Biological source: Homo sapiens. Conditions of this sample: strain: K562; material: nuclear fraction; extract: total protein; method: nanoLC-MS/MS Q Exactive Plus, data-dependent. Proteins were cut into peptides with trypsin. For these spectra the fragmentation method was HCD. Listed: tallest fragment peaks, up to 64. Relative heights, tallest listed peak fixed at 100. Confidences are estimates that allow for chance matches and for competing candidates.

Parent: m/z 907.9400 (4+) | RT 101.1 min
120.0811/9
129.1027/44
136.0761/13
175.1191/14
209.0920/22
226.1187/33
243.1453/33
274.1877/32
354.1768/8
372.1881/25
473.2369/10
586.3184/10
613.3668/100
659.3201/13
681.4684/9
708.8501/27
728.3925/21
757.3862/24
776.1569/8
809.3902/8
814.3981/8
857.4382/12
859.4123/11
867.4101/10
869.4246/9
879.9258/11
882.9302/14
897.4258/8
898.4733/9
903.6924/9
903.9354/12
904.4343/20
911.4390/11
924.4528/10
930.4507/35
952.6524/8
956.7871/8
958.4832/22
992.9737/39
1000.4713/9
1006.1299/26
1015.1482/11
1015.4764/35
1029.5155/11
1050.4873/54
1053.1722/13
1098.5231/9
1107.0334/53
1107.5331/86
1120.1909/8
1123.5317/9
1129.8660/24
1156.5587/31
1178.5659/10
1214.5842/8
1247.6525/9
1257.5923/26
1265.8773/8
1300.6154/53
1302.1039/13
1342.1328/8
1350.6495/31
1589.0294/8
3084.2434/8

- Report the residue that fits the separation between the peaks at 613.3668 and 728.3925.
  The match is aspartate (D): gap 115.0257, residue mass 115.0269.

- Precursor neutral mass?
  3627.731 Da, from (m/z − 1.00728) × 4.

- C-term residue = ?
  R (arginine).

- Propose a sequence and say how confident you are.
  NKETLGSEAVSSNVIDYGHASKYGYTEDPLEVR (prob. 99%)

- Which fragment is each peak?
  imm. Y: 136.0761
y1: 175.1191
b2-NH3: 226.1187
b2: 243.1453
y2: 274.1877
b3-H2O: 354.1768
b3: 372.1881
b4: 473.2369
b5: 586.3184
y5: 613.3668
b13²⁺: 659.3201
b14²⁺: 708.8501
y6: 728.3925
y21³⁺: 809.3902
y14²⁺: 814.3981
y7: 857.4382
b8: 859.4123
y23³⁺: 867.4101
y15²⁺: 882.9302
prec-NH3⁴⁺: 903.6924
prec-NH3⁴⁺+i: 903.9354
b17²⁺: 904.4343
y16²⁺: 911.4390
b9: 930.4507
y8: 958.4832
y17²⁺: 992.9737
b28³⁺: 1006.1299
y28³⁺: 1015.1482
y28³⁺+i: 1015.4764
b10: 1029.5155
y18²⁺: 1050.4873
y19²⁺: 1107.0334
y19²⁺+i: 1107.5331
y20²⁺: 1156.5587
y10: 1178.5659
y23²⁺: 1300.6154

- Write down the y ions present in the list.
  y1, y2, y5, y6, y7, y8, y10, y14, y15, y16, y17, y18, y19, y20, y21, y23 and y28.

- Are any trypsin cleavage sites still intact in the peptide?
  The missed-cleavage count is 2, with no cut after K2 and K22.

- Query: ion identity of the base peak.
  At m/z 613.3668 the ion is y5, which denotes the last 5 residues (PLEVR), charge 1+.

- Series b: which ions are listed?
  b2, b3, b4, b5, b8, b9, b10, b13, b14, b17 and b28.